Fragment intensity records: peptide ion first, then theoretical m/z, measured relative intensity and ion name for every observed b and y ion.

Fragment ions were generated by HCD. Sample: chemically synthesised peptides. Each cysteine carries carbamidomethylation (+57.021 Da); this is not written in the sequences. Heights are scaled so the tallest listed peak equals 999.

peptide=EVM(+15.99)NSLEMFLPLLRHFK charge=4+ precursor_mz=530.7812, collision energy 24
(147.113 11) <y1+>
(229.118 42) <b2+>
(294.181 11) <y2+>
(390.910 42) <y9+++>
(434.590 128) <y10+++>
(455.785 383) <y7++>
(477.604 32) <y11+++>
(512.327 202) <y8++>
(515.299 11) <y12+++>
(577.229 351) <b5+>
(585.861 744) <y9++>
(631.336 42) <y15+++>
(651.381 776) <y10++>
(715.902 999) <y11++>
(772.445 53) <y12++>
(819.355 128) <b7+>
(910.562 85) <y7+>

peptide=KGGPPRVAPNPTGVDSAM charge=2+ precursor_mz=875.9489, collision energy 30
(150.058 100) <y1+>
(186.124 40) <b2+>
(221.095 130) <y2+>
(308.127 50) <y3+>
(423.154 30) <y4+>
(487.780 200) <b10++>
(522.223 60) <y5+>
(536.307 140) <b11++>
(586.830 290) <b12++>
(593.352 100) <b6+>
(615.341 609) <b13++>
(664.875 679) <b14++>
(692.420 70) <b7+>
(722.389 999) <b15++>
(754.880 120) <y15++>
(763.457 440) <b8+>
(765.905 490) <b16++>
(777.345 430) <y8+>
(801.423 709) <b17++>
(811.901 40) <y17++>
(974.553 939) <b10+>
(988.440 120) <y10+>
(1059.478 60) <y11+>
(1172.653 110) <b12+>
(1229.675 130) <b13+>
(1328.743 90) <b14+>

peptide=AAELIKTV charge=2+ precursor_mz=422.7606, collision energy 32
(118.086 110) <y1+>
(143.081 939) <b2+>
(219.134 220) <y2+>
(230.660 20) <y4++>
(272.124 410) <b3+>
(287.202 30) <y5++>
(347.229 999) <y3+>
(385.208 130) <b4+>
(460.313 300) <y4+>
(498.292 20) <b5+>
(573.397 190) <y5+>
(702.440 140) <y6+>
(727.435 30) <b7+>
(773.477 30) <y7+>